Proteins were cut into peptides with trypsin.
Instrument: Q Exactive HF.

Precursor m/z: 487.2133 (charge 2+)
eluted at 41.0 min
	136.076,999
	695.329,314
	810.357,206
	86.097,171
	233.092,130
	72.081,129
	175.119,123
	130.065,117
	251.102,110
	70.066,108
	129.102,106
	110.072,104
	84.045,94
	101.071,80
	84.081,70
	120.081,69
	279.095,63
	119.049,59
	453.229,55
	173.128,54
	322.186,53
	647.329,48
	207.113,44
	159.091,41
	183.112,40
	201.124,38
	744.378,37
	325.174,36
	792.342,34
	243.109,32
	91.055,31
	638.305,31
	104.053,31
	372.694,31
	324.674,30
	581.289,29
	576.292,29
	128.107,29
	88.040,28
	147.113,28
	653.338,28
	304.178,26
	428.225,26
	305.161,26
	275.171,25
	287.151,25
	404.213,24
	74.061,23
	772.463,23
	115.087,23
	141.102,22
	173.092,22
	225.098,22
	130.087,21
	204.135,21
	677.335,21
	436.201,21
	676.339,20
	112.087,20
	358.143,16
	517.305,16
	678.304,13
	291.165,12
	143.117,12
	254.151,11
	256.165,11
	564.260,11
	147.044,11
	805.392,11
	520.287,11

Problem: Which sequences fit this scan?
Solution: YDGGQMFR - 0.99

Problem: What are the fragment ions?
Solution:
84.045	Q-NH3 immonium
88.040	D immonium
101.071	Q immonium
104.053	M immonium
112.087	R-NH3 immonium
120.081	F immonium
136.076	Y immonium
175.119	y1
243.109	internal GGQ
251.102	a2
279.095	b2
304.178	y2-H2O
305.161	y2-NH3
322.186	y2
436.201	y3-NH3
453.229	y3
564.260	y4-NH3
581.289	y4
638.305	y5
678.304	y6-NH3
695.329	y6
792.342	y7-H2O
810.357	y7